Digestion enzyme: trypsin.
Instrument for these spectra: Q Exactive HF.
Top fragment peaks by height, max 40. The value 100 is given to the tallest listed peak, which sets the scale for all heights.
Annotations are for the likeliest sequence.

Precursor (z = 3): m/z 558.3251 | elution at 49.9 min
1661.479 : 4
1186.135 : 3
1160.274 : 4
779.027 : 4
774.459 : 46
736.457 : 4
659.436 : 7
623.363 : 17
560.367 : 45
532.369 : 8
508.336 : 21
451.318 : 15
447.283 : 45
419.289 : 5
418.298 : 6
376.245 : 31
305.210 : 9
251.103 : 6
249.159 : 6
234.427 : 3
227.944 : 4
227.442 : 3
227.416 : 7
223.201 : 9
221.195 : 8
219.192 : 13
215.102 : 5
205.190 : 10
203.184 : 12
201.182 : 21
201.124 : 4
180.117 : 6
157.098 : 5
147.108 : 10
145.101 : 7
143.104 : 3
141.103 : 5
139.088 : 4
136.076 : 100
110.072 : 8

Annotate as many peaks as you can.
y1 +K[iTRAQ8plex] at 451.318 | y2 +G at 508.336 | y3 +D at 623.363 | b1 +[iTRAQ8plex]-A at 376.245 | b2 +A at 447.283 | b3 +L at 560.367 | b4 +V at 659.436 | b5 +D at 774.459 | a2 at 419.289 | a3 at 532.369 | VD internal at 215.102 | imm(Y) at 136.076 | whole tag at 305.210

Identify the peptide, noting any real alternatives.
- [iTRAQ8plex]-AALVDYLDGK[iTRAQ8plex] (confidence 99%)

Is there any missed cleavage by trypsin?
Count: 0.

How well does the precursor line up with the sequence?
From the calculated m/z, 558.3292, an error of -7.3 ppm follows.

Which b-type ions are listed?
b1, b2, b3, b4 and b5.

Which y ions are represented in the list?
y1, y2 and y3.